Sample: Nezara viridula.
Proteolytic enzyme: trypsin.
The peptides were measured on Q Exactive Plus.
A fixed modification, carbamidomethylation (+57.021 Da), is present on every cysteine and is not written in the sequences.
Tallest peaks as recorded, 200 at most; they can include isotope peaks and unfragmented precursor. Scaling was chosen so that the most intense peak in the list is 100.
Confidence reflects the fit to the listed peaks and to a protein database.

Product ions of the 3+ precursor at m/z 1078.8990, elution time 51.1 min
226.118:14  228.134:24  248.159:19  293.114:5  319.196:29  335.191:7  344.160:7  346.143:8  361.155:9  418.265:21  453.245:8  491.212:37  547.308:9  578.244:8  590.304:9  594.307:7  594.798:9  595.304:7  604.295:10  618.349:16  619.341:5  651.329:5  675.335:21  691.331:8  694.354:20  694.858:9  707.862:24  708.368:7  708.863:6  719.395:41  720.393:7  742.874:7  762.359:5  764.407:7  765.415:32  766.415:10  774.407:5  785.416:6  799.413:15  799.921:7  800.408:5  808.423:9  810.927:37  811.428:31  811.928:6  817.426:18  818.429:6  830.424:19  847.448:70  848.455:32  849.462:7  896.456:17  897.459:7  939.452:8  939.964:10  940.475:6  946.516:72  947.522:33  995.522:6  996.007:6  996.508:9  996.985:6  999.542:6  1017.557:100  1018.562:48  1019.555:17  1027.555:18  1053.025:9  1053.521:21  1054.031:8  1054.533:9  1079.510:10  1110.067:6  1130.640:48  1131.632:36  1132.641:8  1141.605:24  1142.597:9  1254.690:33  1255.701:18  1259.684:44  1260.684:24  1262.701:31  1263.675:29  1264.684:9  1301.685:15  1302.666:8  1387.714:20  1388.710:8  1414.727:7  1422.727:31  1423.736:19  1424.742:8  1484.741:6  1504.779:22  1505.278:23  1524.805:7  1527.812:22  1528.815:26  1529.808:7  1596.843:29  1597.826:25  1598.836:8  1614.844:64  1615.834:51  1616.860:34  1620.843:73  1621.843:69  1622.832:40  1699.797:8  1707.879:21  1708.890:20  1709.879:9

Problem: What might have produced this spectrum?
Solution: INPQLNHPQVLCLSPTYELAVQTAEVATK (high, 99%)

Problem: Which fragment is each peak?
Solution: [(1017.56, "y10"), (1620.84, "y15"), (946.52, "y9"), (847.45, "y8"), (1621.84, "y15 M+1"), (1614.84, "b14"), (1615.83, "b14 M+1"), (1018.56, "y10 M+1"), (1130.64, "y11"), (1259.68, "y12"), (719.40, "y7"), (491.21, "internal PTYE"), (810.93, "y15^2"), (947.52, "y9 M+1"), (1254.69, "b11"), (848.46, "y8 M+1"), (811.43, "y15^2 M+1"), (1422.73, "y13"), (319.20, "y3"), (1596.84, "b14-H2O"), (1528.82, "b13 M+1"), (1597.83, "b14-NH3"), (228.13, "b2"), (707.86, "b12^2"), (1260.68, "y12 M+1"), (1141.61, "b10"), (1527.81, "b13"), (1707.88, "y16"), (1053.52, "b18^2 M+1"), (675.34, "internal PTYELA"), (418.27, "y4"), (1708.89, "y16 M+1"), (248.16, "y2"), (830.42, "y8-NH3"), (1423.74, "y13 M+1"), (1255.70, "b11 M+1"), (817.43, "b7"), (618.35, "y6"), (799.41, "b7-H2O"), (226.12, "internal PQ"), (604.30, "internal PTYEL"), (1054.53, "b18^2 M+3"), (1053.03, "b18^2"), (361.16, "internal CLS"), (590.30, "internal PQLNH"), (547.31, "y5"), (1054.03, "b18^2 M+2"), (1598.84, "b14-NH3 M+1"), (1424.74, "y13 M+2"), (453.25, "b4"), (720.39, "y7 M+1"), (1414.73, "b12"), (764.41, "b13^2"), (1529.81, "b13 M+2"), (708.37, "b12^2 M+1"), (849.46, "y8 M+2"), (999.54, "y10-H2O"), (811.93, "y15^2 M+2"), (818.43, "b7 M+1"), (619.34, "b11-NH3^2"), (293.11, "internal YE")]

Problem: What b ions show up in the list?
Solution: b2, b4, b7, b10, b11, b12, b13, b14 and b18.

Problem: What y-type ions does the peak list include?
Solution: y2, y3, y4, y5, y6, y7, y8, y9, y10, y11, y12, y13, y15 and y16.

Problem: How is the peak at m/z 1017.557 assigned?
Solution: m/z 1017.557 represents y10, namely the last 10 residues (AVQTAEVATK), charge 1+.